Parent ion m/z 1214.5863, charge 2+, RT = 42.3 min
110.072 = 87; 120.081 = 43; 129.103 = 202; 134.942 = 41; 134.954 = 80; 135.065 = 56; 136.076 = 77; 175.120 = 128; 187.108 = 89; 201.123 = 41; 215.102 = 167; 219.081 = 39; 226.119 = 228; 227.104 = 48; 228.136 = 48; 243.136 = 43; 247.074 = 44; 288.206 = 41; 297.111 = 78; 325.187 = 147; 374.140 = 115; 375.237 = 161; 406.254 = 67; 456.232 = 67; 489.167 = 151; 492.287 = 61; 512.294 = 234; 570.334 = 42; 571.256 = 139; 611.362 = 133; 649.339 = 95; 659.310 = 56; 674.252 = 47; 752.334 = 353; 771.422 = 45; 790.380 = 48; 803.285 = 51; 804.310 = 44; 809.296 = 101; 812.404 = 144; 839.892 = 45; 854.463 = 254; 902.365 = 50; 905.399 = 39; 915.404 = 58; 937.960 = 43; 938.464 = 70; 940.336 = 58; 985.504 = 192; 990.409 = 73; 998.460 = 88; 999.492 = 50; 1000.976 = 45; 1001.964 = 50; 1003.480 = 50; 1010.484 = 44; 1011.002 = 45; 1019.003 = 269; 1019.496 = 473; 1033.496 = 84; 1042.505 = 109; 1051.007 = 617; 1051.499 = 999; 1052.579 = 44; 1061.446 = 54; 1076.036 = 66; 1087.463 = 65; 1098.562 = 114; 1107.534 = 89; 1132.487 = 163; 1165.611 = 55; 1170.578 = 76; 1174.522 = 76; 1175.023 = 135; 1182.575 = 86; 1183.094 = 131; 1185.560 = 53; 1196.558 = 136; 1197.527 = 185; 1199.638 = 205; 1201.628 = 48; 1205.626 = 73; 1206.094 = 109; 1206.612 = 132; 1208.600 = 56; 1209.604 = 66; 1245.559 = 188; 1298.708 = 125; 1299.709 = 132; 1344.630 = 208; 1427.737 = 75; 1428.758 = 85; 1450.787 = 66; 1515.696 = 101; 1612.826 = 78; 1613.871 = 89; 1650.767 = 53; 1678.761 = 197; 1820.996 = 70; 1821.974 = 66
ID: DVIPEM(+15.99)DGQEVTLMGWVHSIR (confidence 99%)
Mods: oxidation on M6 | Precursor mass error: +0.7 ppm | Matched intensity: 34% | Bonds covered: 14 of 20 | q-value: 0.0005 | From protein: Aspartate--tRNA(Asp/Asn) ligase (aspS, Q6LWU0) | Position in protein: 15-35 | Protein's organism: Methanococcus maripaludis | Residues whose order the peaks leave open: D1-V2, P4-E5, M6-D7, G8-Q9, T12-L13, G15-W16
Marked peaks: [(1051.007, "y18^2"), (1019.496, "y18-CH4SO^2+i"), (1019.003, "y18-CH4SO^2"), (854.463, "y7"), (512.294, "y4"), (1199.638, "y10"), (985.504, "y8"), (215.102, "b2"), (375.237, "y3"), (489.167, "internal PEM(+15.99)D"), (611.362, "y5"), (1299.709, "y11+i"), (175.120, "y1"), (1298.708, "y11"), (374.140, "internal PEM(+15.99)"), (187.108, "a2"), (1107.534, "y19^2"), (110.072, "imm. H"), (1612.826, "y14"), (1427.737, "y12"), (938.464, "y16^2+i"), (937.960, "y16^2"), (288.206, "y2")]

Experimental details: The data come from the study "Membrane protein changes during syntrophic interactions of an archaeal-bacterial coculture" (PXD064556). Species listed for the study: Nitratidesulfovibrio vulgaris str. Hildenborough and Methanococcus maripaludis S2. Sample conditions: treatment: monoculture; material: whole cells; medium: CCMA medium, anaerobic, 37 °C; time: stationary phase. Digestion: trypsin. Instrument = Orbitrap Exploris 480; fragmentation = HCD.